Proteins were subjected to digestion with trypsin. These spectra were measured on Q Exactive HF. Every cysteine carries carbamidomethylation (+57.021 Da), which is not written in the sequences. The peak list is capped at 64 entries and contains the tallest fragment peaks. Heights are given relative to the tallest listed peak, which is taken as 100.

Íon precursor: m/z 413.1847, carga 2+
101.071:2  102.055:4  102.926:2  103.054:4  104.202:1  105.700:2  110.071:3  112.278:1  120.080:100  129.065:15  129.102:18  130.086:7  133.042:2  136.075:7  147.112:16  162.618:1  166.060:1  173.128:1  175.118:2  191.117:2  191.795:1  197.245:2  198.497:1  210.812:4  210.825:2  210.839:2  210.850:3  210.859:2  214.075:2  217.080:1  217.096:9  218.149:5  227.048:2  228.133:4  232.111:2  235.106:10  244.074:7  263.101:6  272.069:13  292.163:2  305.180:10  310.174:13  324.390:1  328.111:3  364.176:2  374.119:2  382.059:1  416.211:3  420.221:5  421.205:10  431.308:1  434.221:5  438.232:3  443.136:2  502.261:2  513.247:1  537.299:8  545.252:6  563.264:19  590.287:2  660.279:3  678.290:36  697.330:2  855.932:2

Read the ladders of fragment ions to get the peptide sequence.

Precursor at m/z 413.1847 and 2+, hence neutral mass 824.355 Da.

y ladder, starting at 19.018 for water plus a proton, read from the C-terminus:
y1 147.112: +128.094 = K
y2 218.149: +71.037 = A
y3 305.180: +87.031 = S
y4 434.221: +129.041 = E
y5 563.264: +129.043 = E
y6 678.290: +115.026 = D
Last y -> MH+ (whole peptide): 147.07 = F

The spectrum matches FDEESAK, whose calculated mass is 824.355 Da.

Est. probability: 99%
Assigned peaks: 102.055 imm(E), 120.080 imm(F), 129.102 y1-H2O, 130.086 y1-NH3, 147.112 y1, 217.080 internal-ES, 218.149 y2, 235.106 a2, 263.101 b2, 305.180 y3, 374.119 internal-DEE, 416.211 y4-H2O, 434.221 y4, 545.252 y5-H2O, 563.264 y5, 660.279 y6-H2O, 678.290 y6